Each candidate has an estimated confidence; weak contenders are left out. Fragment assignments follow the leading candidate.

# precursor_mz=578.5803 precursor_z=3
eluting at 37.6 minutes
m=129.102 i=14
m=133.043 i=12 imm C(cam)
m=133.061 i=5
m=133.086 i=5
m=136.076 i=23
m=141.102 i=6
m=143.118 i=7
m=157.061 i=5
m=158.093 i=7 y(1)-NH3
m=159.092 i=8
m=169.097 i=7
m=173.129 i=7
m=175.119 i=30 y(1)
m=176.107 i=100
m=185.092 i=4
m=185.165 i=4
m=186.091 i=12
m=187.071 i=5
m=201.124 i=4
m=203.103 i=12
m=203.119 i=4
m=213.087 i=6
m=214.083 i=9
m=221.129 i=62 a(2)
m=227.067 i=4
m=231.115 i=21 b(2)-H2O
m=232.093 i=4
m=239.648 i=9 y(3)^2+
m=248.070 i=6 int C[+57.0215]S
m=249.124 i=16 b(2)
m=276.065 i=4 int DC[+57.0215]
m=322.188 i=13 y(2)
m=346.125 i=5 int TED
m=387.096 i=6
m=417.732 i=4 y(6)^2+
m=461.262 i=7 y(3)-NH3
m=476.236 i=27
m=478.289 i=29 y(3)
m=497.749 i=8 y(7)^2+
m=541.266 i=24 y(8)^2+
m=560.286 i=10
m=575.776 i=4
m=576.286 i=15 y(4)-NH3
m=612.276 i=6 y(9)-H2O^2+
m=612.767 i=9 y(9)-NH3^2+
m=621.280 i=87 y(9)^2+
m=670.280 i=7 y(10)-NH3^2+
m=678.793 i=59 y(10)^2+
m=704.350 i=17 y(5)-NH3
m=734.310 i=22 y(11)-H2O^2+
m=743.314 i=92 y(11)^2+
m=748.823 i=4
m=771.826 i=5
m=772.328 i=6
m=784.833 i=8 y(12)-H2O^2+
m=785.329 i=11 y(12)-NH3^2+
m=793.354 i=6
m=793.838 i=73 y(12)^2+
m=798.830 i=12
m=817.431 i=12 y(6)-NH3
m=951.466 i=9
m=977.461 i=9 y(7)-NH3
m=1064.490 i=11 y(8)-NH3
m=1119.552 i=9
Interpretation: FTEDC[+57.0215]SC[+57.0215]LQDRFR - 0.99
Calculated mass: 1732.7297 Da
Mass error: -6.1 ppm
Bonds covered: 10 of 12
Neutral mass: 1732.719 Da

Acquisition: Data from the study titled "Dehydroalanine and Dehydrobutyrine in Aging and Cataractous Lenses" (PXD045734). Material from Homo sapiens was analysed. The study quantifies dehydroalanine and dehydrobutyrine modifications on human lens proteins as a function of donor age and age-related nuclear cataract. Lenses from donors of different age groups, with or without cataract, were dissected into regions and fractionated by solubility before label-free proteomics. Experimental condition: material: lens fiber cells; extract: urea-insoluble fraction; lens region: outer nucleus. Protein digestion was performed with trypsin. How were the spectra acquired? On Q Exactive, using HCD.